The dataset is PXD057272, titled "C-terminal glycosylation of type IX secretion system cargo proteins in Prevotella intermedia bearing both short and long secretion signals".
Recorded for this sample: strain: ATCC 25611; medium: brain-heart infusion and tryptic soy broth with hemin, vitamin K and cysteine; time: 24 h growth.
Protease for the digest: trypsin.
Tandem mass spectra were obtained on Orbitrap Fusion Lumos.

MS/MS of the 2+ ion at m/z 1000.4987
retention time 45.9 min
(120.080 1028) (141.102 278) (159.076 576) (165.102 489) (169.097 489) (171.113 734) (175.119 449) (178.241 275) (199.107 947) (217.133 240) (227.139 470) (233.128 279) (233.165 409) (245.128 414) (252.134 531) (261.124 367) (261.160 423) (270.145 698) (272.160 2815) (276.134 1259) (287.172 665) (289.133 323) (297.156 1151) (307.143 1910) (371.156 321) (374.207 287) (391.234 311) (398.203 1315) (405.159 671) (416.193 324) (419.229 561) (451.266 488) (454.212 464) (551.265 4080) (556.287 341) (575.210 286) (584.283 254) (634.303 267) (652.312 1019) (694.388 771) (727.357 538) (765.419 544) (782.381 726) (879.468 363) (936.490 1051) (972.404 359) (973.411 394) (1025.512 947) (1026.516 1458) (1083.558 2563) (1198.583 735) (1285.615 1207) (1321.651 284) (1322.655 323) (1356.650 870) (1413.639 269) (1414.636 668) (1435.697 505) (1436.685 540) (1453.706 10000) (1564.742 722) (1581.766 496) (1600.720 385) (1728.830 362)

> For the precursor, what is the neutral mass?
M = (m/z − 1.00728) × 2 = 1998.983 Da.

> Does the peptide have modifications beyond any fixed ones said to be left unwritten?
No.

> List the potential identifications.
SAIFQPASDFGNAGSVYIR [secure]

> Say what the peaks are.
immonium F = 120.080, int. PA-CO = 141.102, b2 = 159.076, int. PA = 169.097, y1 = 175.119, int. IF-CO = 233.165, int. IF = 261.160, b3 = 272.160, int. FQ = 276.134, int. QPA = 297.156, int. PASD = 371.156, a4 = 391.234, b4 = 419.229, y3 = 451.266, y12-H2O^2 = 634.303, y6 = 694.388, y14^2 = 727.357, y7 = 765.419, y15-H2O^2 = 782.381, y8 = 879.468, y9 = 936.490, y10 = 1083.558, y11 = 1198.583, y12 = 1285.615, y13 = 1356.650, y14-H2O = 1435.697, y14-NH3 = 1436.685, y14 = 1453.706, y15-NH3 = 1564.742, y15 = 1581.766, y16 = 1728.830
Further peaks fit a co-eluting peptide: TPAQWGTDDPYLTPFC[Carbamidomethyl]K/2 at m/z 998.96, with b2 = 199.107, b3 = 270.145, y2 = 307.143, b4 = 398.203, y3 = 454.212, y4 = 551.265, b5 = 584.283, y5 = 652.312, b9 = 972.404, y8 = 1025.512, y12 = 1413.639